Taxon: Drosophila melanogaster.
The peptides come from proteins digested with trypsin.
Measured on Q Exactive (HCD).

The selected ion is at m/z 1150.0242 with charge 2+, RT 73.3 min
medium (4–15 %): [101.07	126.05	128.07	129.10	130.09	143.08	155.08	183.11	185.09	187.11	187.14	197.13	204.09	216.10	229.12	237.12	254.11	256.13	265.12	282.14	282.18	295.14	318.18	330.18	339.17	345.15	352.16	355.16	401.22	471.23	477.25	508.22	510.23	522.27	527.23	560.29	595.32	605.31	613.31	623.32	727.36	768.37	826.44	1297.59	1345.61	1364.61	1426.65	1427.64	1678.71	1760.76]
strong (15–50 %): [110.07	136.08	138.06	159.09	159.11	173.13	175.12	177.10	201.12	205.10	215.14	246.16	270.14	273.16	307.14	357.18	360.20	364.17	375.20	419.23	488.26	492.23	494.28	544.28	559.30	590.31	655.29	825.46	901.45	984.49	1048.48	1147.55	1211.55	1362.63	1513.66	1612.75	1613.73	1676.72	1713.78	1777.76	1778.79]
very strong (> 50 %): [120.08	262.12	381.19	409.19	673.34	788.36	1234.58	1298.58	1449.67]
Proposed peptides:
* GFGFITYSQSYM[Oxidation]IDNAQNAR (99%)
PTMs: oxidation on M12
Chemical formula: C101H147N27O33S
Calculated mass: 2298.0375 Da
Cleavages seen: 18 of 19
From protein: Heterogeneous nuclear ribonucleoprotein 87F (Hrb87F, P48810)
Protein positions: 66-85
Organism: Drosophila melanogaster
Annotated peaks: {"101.07": "Imm-Q", "120.08": "Imm-F", "136.08": "Imm-Y", "175.12": "y1", "177.10": "a2", "187.14": "internal IT-CO", "197.13": "internal IT-H2O", "201.12": "internal ID-CO", "205.10": "b2", "215.14": "internal IT", "216.10": "internal SQ", "229.12": "internal ID", "237.12": "internal TY-CO", "246.16": "y2", "262.12": "b3", "265.12": "internal TY", "318.18": "internal GFI", "360.20": "y3", "381.19": "a4", "409.19": "b4", "419.23": "internal GFIT", "471.23": "y4-NH3", "488.26": "y4", "494.28": "a5", "522.27": "b5", "559.30": "y5", "595.32": "a6", "605.31": "b6-H2O", "623.32": "b6", "673.34": "y6", "768.37": "b7-H2O", "788.36": "y7", "901.45": "y8", "984.49": "y9-CH4SO", "1048.48": "y9", "1147.55": "y10-CH4SO", "1211.55": "y10", "1234.58": "y11-CH4SO", "1298.58": "y11", "1426.65": "y12", "1449.67": "y13-CH4SO", "1513.66": "y13", "1676.72": "y14", "1713.78": "y15-CH4SO", "1760.76": "y15-NH3", "1777.76": "y15"}